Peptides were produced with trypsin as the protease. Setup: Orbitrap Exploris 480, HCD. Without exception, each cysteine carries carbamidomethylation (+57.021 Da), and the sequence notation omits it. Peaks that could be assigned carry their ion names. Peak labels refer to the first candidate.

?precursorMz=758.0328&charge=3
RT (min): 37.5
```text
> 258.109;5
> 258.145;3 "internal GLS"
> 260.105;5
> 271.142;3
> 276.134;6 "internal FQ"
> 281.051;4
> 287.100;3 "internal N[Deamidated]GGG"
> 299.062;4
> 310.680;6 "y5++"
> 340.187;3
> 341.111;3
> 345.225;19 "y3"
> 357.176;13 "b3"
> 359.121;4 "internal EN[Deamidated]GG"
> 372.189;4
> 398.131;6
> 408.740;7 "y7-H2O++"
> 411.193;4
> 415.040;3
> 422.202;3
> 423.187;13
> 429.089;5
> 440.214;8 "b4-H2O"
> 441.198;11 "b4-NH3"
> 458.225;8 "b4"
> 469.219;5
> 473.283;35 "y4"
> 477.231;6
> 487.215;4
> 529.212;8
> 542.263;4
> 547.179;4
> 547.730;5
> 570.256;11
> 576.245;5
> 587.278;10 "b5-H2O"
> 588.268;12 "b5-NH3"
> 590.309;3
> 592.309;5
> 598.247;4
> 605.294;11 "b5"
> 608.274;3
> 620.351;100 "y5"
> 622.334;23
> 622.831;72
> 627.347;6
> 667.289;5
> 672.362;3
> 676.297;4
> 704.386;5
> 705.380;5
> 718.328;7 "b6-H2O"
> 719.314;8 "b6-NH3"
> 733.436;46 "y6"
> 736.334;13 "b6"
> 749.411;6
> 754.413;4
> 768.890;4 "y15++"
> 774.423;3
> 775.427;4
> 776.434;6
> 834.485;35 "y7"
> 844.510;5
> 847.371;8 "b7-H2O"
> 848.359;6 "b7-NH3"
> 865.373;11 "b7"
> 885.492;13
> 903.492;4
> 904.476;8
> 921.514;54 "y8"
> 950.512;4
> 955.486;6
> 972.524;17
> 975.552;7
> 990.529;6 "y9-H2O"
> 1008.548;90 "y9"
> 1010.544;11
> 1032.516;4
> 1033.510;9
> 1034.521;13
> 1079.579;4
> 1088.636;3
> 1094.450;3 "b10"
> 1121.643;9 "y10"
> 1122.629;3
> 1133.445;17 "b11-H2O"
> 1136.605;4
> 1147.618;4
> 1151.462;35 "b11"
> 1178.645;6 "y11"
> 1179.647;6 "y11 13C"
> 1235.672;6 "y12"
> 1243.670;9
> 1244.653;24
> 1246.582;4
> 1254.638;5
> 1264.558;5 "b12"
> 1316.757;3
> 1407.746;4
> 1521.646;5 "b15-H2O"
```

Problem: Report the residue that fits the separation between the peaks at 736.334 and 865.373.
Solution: Gap of 129.039 observed, consistent with residue mass 129.043 for glutamate (E).

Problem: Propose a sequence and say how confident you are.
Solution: QDLTFMEN[Deamidated]GGGLSSTLFQVAR, probability 95%

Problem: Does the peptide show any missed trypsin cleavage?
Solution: None.

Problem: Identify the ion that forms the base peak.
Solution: Ion: y5. m/z: 620.351. Corresponds to the last 5 residues (FQVAR), charge 1+.